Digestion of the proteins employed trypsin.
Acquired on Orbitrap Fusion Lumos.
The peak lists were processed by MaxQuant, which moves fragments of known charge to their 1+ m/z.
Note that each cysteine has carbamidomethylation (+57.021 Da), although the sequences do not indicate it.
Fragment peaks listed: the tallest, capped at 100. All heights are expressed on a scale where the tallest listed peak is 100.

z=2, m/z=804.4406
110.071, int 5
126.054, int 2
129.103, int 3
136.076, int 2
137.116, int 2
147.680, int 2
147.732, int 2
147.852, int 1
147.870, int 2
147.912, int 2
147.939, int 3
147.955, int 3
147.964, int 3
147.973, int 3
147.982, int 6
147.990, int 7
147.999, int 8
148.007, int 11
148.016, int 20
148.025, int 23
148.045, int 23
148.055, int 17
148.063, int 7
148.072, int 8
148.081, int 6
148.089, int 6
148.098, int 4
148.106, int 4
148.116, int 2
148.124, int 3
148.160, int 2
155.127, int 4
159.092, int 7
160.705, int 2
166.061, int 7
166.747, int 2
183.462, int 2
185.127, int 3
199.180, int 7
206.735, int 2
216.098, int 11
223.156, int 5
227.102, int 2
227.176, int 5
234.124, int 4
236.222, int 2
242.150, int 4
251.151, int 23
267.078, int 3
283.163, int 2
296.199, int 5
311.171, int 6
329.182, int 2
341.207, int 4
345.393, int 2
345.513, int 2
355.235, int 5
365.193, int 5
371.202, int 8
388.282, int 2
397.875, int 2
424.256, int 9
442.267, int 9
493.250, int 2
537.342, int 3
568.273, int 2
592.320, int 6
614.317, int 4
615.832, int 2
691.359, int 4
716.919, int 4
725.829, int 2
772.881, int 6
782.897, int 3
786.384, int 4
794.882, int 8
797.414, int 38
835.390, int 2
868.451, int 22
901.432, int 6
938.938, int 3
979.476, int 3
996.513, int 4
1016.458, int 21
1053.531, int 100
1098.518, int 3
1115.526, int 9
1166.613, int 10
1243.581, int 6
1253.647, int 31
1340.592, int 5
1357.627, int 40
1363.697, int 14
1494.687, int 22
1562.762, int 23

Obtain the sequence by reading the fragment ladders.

The uncharged mass of the precursor at m/z 804.4406 (2+) is 1606.867 Da.

Reading from the C-terminal end, the y series starts at water plus a proton (19.018):
y1 155.127: +136.109 = K(+8.01)
y3 371.202: +216.075 = a gap that may be D + T, or E + S (this step gives no order)
y(n) 797.414: +426.212 = a gap, not read here
y(n) 868.451: +71.037 = A
y(n) 996.513: +128.062 = Q
y(n) 1053.531: +57.018 = G
y(n) 1166.613: +113.082 = L/I
y(n) 1253.647: +87.034 = S
What is left from the last y ion to MH+: 354.23 = a gap, not read here

We read the b series from the N-terminus, starting from a proton (1.007):
b2 227.176: +226.169 = maybe L/I + L/I
b3 355.235: +128.059 = Q
b4 442.267: +87.032 = S

Result: <gap 226.169>QSLGQA<gap 426.212><gap 216.075>K(+8), incomplete where a mass is shown. Any L could be I.

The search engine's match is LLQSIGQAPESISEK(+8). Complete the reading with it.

226.169: LL, 226.168 by calculation
426.212: PESI, 426.211 by calculation
216.075: SE, 216.075 by calculation
Total: 1606.866 Da calculated, 1606.867 Da from the precursor.

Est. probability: 0.99
Peak assignments:
  137.116 y1-18
  155.127 y1
  199.180 a2
  227.176 b2
  311.171 internal-LQS-18
  329.182 internal-LQS
  355.235 b3
  371.202 y3
  424.256 b4-18
  442.267 b4
  537.342 b5-18
  691.359 y13(2+)
  797.414 y7
  868.451 y8
  979.476 y9-17
  996.513 y9
  1053.531 y10
  1166.613 y11
  1253.647 y12
  1363.697 y13-18